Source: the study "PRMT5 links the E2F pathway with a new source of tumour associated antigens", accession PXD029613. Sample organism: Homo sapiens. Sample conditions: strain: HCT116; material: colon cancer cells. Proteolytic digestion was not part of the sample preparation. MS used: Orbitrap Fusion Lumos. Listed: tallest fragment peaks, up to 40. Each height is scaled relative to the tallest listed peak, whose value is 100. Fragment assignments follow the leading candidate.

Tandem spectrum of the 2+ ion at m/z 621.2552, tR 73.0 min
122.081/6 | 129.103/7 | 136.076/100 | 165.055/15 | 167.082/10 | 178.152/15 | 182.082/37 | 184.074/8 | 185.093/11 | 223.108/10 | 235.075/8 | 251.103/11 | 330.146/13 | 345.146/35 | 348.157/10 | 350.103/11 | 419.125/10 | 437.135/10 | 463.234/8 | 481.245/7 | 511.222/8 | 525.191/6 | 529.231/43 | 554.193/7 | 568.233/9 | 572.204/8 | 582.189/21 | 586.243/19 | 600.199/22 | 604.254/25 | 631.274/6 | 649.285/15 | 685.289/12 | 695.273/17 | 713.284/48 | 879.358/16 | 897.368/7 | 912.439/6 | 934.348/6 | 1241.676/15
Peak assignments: 136.076 Y immonium | 167.082 internal PS-H2O | 182.082 y1 | 185.093 internal PS | 223.108 internal SY-CO | 235.075 b2 | 251.103 internal SY | 330.146 internal PSY-H2O | 345.146 y2 | 348.157 internal PSY | 350.103 b3 | 419.125 b4-H2O | 437.135 b4 | 511.222 y4-H2O | 529.231 y4 | 572.204 a5 | 582.189 b5-H2O | 600.199 b5 | 649.285 b6-CH4SO | 685.289 a6 | 695.273 b6-H2O | 713.284 b6 | 879.358 b8-H2O | 897.368 b8
Candidate peptides:
- M[Oxidation]SDSYLPSYY [99%]
Formula: C56H76N10O20S | Calculated mass: 1240.4958 Da | Error: +0.0 ppm | Intensity explained: 75% | Backbone bonds with an ion: 7 of 9 | Neutral mass: 1240.496 Da | Order not shown by the fragments: M1-S2, P7-S8